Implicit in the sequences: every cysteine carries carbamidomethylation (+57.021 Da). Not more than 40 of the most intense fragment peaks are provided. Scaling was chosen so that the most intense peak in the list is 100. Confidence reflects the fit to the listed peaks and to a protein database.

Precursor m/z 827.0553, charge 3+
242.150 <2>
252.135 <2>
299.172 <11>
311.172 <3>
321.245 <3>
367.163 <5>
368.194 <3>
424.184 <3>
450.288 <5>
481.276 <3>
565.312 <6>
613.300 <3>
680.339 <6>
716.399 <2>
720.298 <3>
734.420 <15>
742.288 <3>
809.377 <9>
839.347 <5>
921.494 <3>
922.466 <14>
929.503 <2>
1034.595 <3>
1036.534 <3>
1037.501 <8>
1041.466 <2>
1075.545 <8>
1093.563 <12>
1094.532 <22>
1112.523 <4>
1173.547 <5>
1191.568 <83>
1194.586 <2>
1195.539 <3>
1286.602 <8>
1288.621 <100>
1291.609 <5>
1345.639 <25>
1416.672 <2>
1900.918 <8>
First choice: GIQLS(ph)PGVGSSAGPPGDLEDDEGLK(+4)
Estimated confidence: strong
Competing matches: none
PTMs: phosphorylation on S5 and a SILAC label on K25
Error: -1.0 ppm
Intensity explained: 85%
Cleavages seen: 14 of 24
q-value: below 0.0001
Observed mass: 2478.144 Da
Order not shown by the fragments: G1-Q3, L4-S5, P6-S11, G23-K25
Marked peaks:
- 242.150: internal IQ
- 252.135: internal GPP
- 299.172: b3
- 311.172: internal PGVG
- 321.245: y3
- 367.163: internal PPGD
- 450.288: y4
- 481.276: b5-H3PO4
- 565.312: y5
- 680.339: y6
- 734.420: b8-H3PO4
- 809.377: y7
- 922.466: y8
- 1036.534: b12-H3PO4
- 1037.501: y9
- 1093.563: b13-H3PO4
- 1094.532: y10
- 1173.547: b13-H2O
- 1191.568: y11
- 1288.621: y12
- 1345.639: y13
- 1416.672: y14
- 1900.918: y20

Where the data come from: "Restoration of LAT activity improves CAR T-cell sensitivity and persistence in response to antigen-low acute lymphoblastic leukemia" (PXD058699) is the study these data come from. The sample derives from Homo sapiens. Protease: trypsin. Spectra from Q Exactive HF-X. The peak lists were processed by MaxQuant, which moves fragments of known charge to their 1+ m/z.